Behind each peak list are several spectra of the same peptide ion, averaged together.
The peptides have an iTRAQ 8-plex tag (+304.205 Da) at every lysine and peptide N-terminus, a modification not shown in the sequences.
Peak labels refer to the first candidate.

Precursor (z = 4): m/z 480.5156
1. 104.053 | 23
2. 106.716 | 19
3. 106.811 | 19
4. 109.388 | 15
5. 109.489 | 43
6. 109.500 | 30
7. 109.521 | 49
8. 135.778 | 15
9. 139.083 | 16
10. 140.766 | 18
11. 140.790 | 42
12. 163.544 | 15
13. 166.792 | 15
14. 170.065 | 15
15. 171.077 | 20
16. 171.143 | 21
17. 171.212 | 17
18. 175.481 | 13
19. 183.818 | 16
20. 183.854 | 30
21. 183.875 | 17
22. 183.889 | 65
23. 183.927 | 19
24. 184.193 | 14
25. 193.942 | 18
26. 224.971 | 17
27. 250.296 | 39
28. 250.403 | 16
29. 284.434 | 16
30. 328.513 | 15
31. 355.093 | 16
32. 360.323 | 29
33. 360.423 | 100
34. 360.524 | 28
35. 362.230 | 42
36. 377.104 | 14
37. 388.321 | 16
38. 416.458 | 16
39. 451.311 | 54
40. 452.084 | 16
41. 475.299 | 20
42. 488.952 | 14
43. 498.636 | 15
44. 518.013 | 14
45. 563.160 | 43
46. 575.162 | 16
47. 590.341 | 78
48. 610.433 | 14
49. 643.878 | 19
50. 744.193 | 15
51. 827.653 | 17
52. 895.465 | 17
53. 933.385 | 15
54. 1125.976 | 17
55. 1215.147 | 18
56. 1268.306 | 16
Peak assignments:
- 451.311: y(1) +K
- 362.230: b(1) +G
- 590.341: b(3) +LD
- 895.465: b(6) +FSA
- 104.053: imm M
Best candidate: GLDFSALMDDVK
Confidence: 0.90
Alternatives: -
Modifications: only the fixed ones; Theoretical neutral mass: 1918.0331 Da; Matched intensity: 16%; Protein: Aspartate aminotransferase, mitochondrial (ASP1, P46643); Protein's organism: Arabidopsis thaliana

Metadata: The sample was prepared from Arabidopsis thaliana. The technique used to fragment the peptides was HCD.